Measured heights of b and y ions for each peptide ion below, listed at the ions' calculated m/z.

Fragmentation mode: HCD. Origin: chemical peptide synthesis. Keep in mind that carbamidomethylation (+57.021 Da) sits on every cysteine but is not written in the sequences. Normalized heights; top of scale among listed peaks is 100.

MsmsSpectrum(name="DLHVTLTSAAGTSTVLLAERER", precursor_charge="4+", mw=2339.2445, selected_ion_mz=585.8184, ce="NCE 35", mz=[175.119, 229.118, 304.162, 366.177, 387.217, 390.716, 434.232, 443.759, 460.263, 465.246, 493.293, 505.269, 543.817, 566.293, 587.333, 637.857, 660.342, 666.367, 679.377, 701.886, 737.405, 773.426, 780.425, 780.921, 831.444, 867.457, 886.510, 938.494], relInt=[25, 5, 4, 18, 1, 2, 2, 6, 4, 14, 6, 1, 14, 18, 28, 19, 5, 100, 11, 69, 18, 3, 5, 18, 11, 3, 3, 2], annotation=["y1", "b2", "y2", "b3", "y6++", "b7++", "b8++", "y7++", "y3", "b4", "y8++", "b10++", "y9++", "b5", "y10++", "y11++", "y5", "y12++", "b6", "y13++", "y14++", "y6", "b7", "y15++", "y16++", "b8", "y7", "b9"])

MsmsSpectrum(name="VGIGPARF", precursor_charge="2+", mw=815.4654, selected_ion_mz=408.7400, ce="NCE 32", mz=[157.097, 166.086, 245.642, 274.153, 322.187, 393.224, 490.277, 547.299, 660.383, 717.404], relInt=[9, 7, 8, 1, 3, 4, 27, 100, 16, 61], annotation=["b2", "y1", "y4++", "y5++", "y2", "y3", "y4", "y5", "y6", "y7"])

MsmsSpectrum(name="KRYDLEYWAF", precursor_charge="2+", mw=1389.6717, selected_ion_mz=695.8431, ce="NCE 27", mz=[166.086, 237.123, 285.203, 403.214, 423.203, 484.745, 563.294, 577.785, 586.266, 613.304, 676.378, 805.420, 968.484, 1154.563, 1225.600], relInt=[34, 37, 2, 2, 9, 17, 18, 55, 2, 100, 9, 38, 67, 40, 16], annotation=["y1", "y2", "b2", "b6++", "y3", "b7++", "b4", "b8++", "y4", "b9++", "b5", "b6", "b7", "b8", "b9"])

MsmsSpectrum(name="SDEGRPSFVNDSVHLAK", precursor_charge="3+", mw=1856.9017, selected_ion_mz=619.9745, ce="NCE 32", mz=[147.113, 203.066, 218.150, 327.700, 331.234, 332.109, 365.162, 385.214, 438.696, 442.235, 468.293, 488.230, 491.769, 545.231, 567.361, 642.284, 654.393, 729.316, 763.907, 769.420, 820.887, 828.429, 856.405, 876.385, 883.463, 885.942, 975.453, 982.532, 1089.496, 1390.623], relInt=[28, 44, 18, 9, 19, 4, 4, 5, 13, 11, 33, 4, 9, 18, 12, 4, 34, 26, 28, 42, 3, 54, 4, 100, 85, 16, 28, 13, 7, 5], annotation=["y1", "b2", "y2", "y6++", "y3", "b3", "b7++", "y7++", "b8++", "y8++", "y4", "b9++", "y9++", "b5", "y5", "b6", "y6", "b7", "y14++", "y7", "b15++", "y15++", "b16++", "b8", "y8", "y16++", "b9", "y9", "b10", "b13"])

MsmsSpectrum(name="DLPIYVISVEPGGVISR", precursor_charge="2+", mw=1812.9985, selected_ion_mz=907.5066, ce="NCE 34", mz=[175.119, 229.118, 262.151, 326.171, 439.255, 531.325, 602.318, 685.399, 701.387, 793.451, 814.442, 901.503, 913.510, 1000.542, 1113.626, 1212.695, 1375.758], relInt=[12, 14, 7, 54, 30, 2, 27, 100, 25, 1, 53, 2, 26, 70, 55, 24, 11], annotation=["y1", "b2", "y2", "b3", "b4", "y5", "b5", "y7", "b6", "y15++", "y8", "b8", "y9", "y10", "y11", "y12", "y13"])

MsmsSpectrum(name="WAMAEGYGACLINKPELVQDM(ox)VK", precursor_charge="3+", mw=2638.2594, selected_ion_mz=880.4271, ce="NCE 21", mz=[258.124, 389.164, 460.201, 589.244, 636.302, 646.265, 658.848, 715.390, 809.329, 851.947, 887.466, 915.976, 997.508, 1026.019, 1074.550, 1090.540, 1126.058, 1191.579, 1227.097], relInt=[80, 30, 25, 25, 5, 5, 10, 5, 10, 10, 10, 55, 20, 100, 20, 65, 70, 75, 20], annotation=["b2", "b3", "b4", "b5", "y5", "b6", "y11++", "y12++", "b7", "y14++", "y15++", "y16++", "y17++", "y18++", "y9", "y19++", "y20++", "y21++", "y22++"])

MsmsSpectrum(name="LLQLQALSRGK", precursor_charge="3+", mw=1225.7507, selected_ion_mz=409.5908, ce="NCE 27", mz=[204.134, 224.137, 227.175, 280.679, 316.198, 355.234, 360.235, 380.227, 436.769, 447.267, 468.318, 500.799, 557.341, 560.352, 631.389, 667.414, 759.447, 872.531], relInt=[4, 12, 33, 6, 6, 21, 4, 15, 46, 52, 6, 100, 92, 40, 71, 2, 48, 21], annotation=["y2", "y4++", "b2", "y5++", "y6++", "b3", "y3", "y7++", "y8++", "y4", "b4", "y9++", "y10++", "y5", "y6", "b6", "y7", "y8"])

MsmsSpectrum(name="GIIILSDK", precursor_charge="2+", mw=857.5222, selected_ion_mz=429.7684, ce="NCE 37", mz=[147.113, 171.113, 262.140, 284.197, 349.172, 462.256, 575.340, 688.424], relInt=[37, 27, 50, 11, 100, 81, 42, 20], annotation=["y1", "b2", "y2", "b3", "y3", "y4", "y5", "y6"])

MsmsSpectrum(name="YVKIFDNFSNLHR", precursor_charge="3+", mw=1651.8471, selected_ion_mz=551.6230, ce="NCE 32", mz=[175.119, 213.135, 263.139, 270.156, 312.178, 313.672, 383.710, 387.206, 391.234, 425.262, 440.732, 444.228, 501.741, 504.318, 514.266, 539.305, 575.275, 626.337, 631.817, 651.386, 695.865, 745.399, 766.413, 773.405, 880.456, 887.448, 1002.475, 1027.525, 1149.544, 1228.600, 1262.628], relInt=[27, 2, 18, 4, 27, 11, 1, 7, 5, 22, 3, 9, 5, 8, 2, 50, 18, 100, 14, 5, 53, 8, 11, 21, 17, 14, 15, 3, 20, 2, 5], annotation=["y1", "y3++", "b2", "y4++", "y2", "y5++", "b6++", "y6++", "b3", "y3", "b7++", "y7++", "y8++", "b4", "b8++", "y4", "y9++", "y5", "y10++", "b5", "y11++", "y12++", "b6", "y6", "b7", "y7", "y8", "b8", "y9", "b10", "y10"])

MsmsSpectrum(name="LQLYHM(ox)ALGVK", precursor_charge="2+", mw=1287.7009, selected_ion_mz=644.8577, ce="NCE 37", mz=[147.113, 242.150, 246.181, 303.203, 355.234, 386.213, 416.287, 467.744, 487.324, 518.297, 524.286, 634.359, 655.356, 771.418, 802.392, 873.429, 934.482, 1043.534, 1047.566], relInt=[27, 100, 6, 16, 16, 9, 9, 7, 16, 3, 5, 12, 6, 16, 10, 7, 12, 5, 10], annotation=["y1", "b2", "y2", "y3", "b3", "y7++", "y4", "y8++", "y5", "b4", "y9++", "y6", "b5", "y7", "b6", "b7", "y8", "b9", "y9"])

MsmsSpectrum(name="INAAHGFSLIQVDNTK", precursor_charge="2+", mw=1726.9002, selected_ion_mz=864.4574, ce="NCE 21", mz=[147.113, 228.134, 248.160, 299.171, 362.203, 370.208, 477.230, 507.267, 564.289, 576.299, 679.857, 704.357, 711.357, 715.375, 750.894, 791.405, 798.389, 807.915, 817.441, 911.473, 930.525, 1017.557, 1024.557, 1152.616, 1164.626, 1221.647, 1251.684, 1358.706, 1366.711, 1429.743, 1480.754], relInt=[16, 14, 12, 34, 46, 21, 38, 93, 25, 32, 89, 45, 43, 30, 79, 21, 18, 23, 29, 18, 14, 38, 38, 21, 23, 100, 27, 34, 21, 9, 11], annotation=["y1", "b2", "y2", "b3", "y3", "b4", "y4", "b5", "b6", "y5", "y12++", "y6", "b7", "y13++", "y14++", "b15++", "b8", "y15++", "y7", "b9", "y8", "y9", "b10", "b11", "y10", "y11", "b12", "y12", "b13", "y13", "b14"])

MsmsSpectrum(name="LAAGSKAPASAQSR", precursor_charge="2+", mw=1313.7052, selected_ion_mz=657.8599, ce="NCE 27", mz=[175.119, 185.128, 256.166, 262.151, 313.187, 358.688, 400.219, 458.254, 461.247, 501.770, 528.314, 530.281, 548.279, 565.799, 599.351, 601.318, 619.316, 716.369, 767.441, 787.406, 915.501, 925.510, 1002.533, 1053.569, 1059.554, 1130.591], relInt=[3, 7, 3, 2, 3, 1, 8, 7, 2, 5, 18, 17, 3, 47, 46, 16, 3, 100, 2, 59, 16, 2, 6, 2, 6, 5], annotation=["y1", "b2", "b3", "y2", "b4", "y7++", "b5", "y9++", "y4", "y10++", "b6", "y11++", "y5", "y12++", "b7", "y13++", "y6", "y7", "b9", "y8", "y9", "b11", "y10", "b12", "y11", "y12"])

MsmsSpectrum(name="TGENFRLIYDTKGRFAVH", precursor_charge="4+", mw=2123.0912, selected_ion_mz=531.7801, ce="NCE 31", mz=[156.077, 159.076, 255.145, 288.119, 305.843, 343.690, 353.169, 398.540, 407.738, 409.711, 458.262, 515.775, 525.963, 574.986, 597.307, 613.000, 623.992, 629.352, 653.849, 656.015, 657.015, 675.022, 686.373, 705.331, 710.391, 814.468, 818.416, 915.516, 931.500, 935.484, 1030.543], relInt=[57, 20, 3, 3, 2, 1, 2, 3, 3, 3, 39, 7, 3, 9, 21, 26, 1, 2, 3, 46, 11, 100, 8, 2, 2, 2, 4, 1, 2, 8, 1], annotation=["y1", "b2", "y2", "b3", "y8+++", "y6++", "b6++", "y10+++", "y7++", "b7++", "y8++", "y9++", "y13+++", "y14+++", "y10++", "y15+++", "b16+++", "y5", "y11++", "y16+++", "b17+++", "y17+++", "y6", "b6", "y12++", "y7", "b7", "y8", "b8", "b16++", "y9"])

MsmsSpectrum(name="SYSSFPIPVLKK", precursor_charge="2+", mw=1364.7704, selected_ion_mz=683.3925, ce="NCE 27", mz=[147.113, 251.103, 275.208, 338.135, 388.292, 397.779, 425.167, 471.313, 514.829, 558.345, 572.235, 584.413, 639.876, 697.497, 782.372, 794.550, 941.618, 1028.650, 1115.682], relInt=[3, 29, 6, 11, 5, 5, 4, 6, 3, 22, 5, 30, 4, 3, 2, 100, 16, 13, 28], annotation=["y1", "b2", "y2", "b3", "y3", "y7++", "b4", "y8++", "y9++", "y10++", "b5", "y5", "y11++", "y6", "b7", "y7", "y8", "y9", "y10"])